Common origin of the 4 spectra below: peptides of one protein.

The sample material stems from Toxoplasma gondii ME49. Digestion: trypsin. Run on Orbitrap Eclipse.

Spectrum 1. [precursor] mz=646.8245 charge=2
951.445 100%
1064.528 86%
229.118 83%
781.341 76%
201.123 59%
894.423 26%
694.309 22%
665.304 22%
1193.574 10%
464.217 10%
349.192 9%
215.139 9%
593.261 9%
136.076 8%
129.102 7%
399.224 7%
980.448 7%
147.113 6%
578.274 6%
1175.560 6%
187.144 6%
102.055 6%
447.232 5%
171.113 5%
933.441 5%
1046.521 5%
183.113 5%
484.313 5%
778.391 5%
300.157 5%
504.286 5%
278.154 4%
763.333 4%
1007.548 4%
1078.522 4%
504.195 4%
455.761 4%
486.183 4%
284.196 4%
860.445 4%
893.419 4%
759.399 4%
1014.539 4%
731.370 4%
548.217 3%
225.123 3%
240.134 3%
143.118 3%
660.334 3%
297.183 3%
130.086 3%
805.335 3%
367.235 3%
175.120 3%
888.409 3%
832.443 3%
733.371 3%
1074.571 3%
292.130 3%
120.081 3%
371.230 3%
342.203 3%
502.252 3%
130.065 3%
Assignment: VELGLSTEDAMK (99%)
Fragment ions:
ion	m/z
y1	147.11
y2	278.15
y3	349.19
y4	464.22
y5	593.26
y6	694.31
y7	781.34
y8	894.42
y9	951.45
y10	1064.53
y11	1193.57
b2	229.12
b3	342.20
b4	399.22
y1-18	129.10
y1-17	130.09
y7-18	763.33
y9-18	933.44
y10-18	1046.52
y11-18	1175.56
a2	201.12
a4	371.23
int. LG-28	143.12
int. LG	171.11
int. LGL	284.20
int. ELG	300.16
Imm-E	102.06
Looks chimeric with: VWM(ox)DPNEASDISMANSR (3+), giving y1 175.12, y4 447.23, b4 548.22, y5 578.27, y6 665.30, y7 778.39, y8 893.42, y9 980.45

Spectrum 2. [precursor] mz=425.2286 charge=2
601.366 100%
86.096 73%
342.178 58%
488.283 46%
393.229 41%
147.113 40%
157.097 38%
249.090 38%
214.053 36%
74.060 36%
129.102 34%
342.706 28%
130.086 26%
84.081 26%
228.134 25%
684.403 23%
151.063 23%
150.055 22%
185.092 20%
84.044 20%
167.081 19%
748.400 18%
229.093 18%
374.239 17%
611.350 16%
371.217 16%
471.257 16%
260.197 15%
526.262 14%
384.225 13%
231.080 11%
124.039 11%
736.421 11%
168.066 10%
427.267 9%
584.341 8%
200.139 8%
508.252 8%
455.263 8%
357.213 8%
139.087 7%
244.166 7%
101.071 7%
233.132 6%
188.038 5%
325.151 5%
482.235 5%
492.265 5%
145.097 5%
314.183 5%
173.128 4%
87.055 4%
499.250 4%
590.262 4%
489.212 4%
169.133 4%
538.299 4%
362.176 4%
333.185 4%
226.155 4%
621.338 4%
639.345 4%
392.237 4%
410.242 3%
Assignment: TM(ox)INNIK (99%)
Fragment ions:
ion	m/z
y1	147.11
y2	260.20
y3	374.24
y4	488.28
y5	601.37
y6	748.40
b2	249.09
b3	362.18
b5	590.26
y1-18	129.10
y1-17	130.09
y3-17	357.21
y4-17	471.26
y5-17	584.34
y6-64	684.40
b2-64	185.09
b2-18	231.08
b5-64	526.26
b6-64	639.35
a1	74.06
parent-64^2	393.23
int. IN-28	200.14
int. IN	228.13
int. NN	229.09
int. INN	342.18
int. INNI	455.26
int. M(ox)INN	489.21
Imm-K-17	84.08
Imm-L/I	86.10
Imm-N	87.06

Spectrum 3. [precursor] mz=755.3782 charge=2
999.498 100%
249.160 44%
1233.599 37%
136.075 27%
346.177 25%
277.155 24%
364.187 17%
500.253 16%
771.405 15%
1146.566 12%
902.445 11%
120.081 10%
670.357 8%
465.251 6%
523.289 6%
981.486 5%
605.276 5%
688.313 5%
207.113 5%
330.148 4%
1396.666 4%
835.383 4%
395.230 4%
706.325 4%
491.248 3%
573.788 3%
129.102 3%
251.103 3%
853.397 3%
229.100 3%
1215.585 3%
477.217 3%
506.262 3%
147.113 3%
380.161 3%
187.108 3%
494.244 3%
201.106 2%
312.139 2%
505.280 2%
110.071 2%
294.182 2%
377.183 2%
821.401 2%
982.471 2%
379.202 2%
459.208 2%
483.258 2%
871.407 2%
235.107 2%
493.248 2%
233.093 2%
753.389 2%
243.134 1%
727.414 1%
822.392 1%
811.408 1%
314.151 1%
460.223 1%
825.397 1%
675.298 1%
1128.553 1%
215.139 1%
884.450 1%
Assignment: LYSFPMTFQTFK (99%)
Fragment ions:
ion	m/z
y1	147.11
y2	294.18
y3	395.23
y4	523.29
y5	670.36
y6	771.41
y7	902.45
y8	999.50
y8^2	500.25
y9	1146.57
y9^2	573.79
y10	1233.60
y11	1396.67
b2	277.16
b3	364.19
y1-18	129.10
y4-18	505.28
y4-17	506.26
y6-18	753.39
y8-18	981.49
y8-17	982.47
y8-18^2	491.25
y9-18	1128.55
y10-18	1215.59
b3-18	346.18
b4-18	493.25
b7-18	822.39
a2	249.16
int. PM-28	201.11
int. SF-28	207.11
int. PM	229.10
int. YS-18	233.09
int. SF	235.11
int. YS	251.10
int. PMT-18	312.14
int. PMT	330.15
int. TFQ	377.18
int. MTF	380.16
int. FPMT	477.22
int. PMTFQ	605.28
int. PMTFQT	706.33
Imm-F	120.08
Imm-Y	136.08

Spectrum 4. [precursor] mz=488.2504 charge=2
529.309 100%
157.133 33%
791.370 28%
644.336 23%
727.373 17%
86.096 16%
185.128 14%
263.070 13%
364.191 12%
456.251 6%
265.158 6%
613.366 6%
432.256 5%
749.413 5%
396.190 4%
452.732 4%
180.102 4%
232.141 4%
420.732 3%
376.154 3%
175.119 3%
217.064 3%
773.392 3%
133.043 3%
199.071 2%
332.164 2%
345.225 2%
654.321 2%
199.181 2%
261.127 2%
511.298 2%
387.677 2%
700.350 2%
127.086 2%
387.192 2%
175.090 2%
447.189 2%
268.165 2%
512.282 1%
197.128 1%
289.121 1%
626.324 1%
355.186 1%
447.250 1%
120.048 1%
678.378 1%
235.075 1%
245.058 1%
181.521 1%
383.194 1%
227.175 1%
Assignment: ALM(ox)DPSLGR (99%)
Fragment ions:
ion	m/z
y1	175.12
y2	232.14
y3	345.23
y4	432.26
y5	529.31
y5^2	265.16
y6	644.34
y7	791.37
y7^2	396.19
y8^2	452.73
b2	185.13
b3	332.16
b4	447.19
y5-18	511.30
y5-17	512.28
y6-18	626.32
y7-64	727.37
y7-64^2	364.19
y7-17^2	387.68
y8-64^2	420.73
b3-64	268.17
b4-64	383.19
a2	157.13
parent-64^2	456.25
int. M(ox)D-28	235.08
int. LM(ox)	261.13
int. M(ox)D	263.07
int. LM(ox)D	376.15
Imm-L/I	86.10

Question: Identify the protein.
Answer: Rhoptry neck protein RON3 (RON3, S8EX30).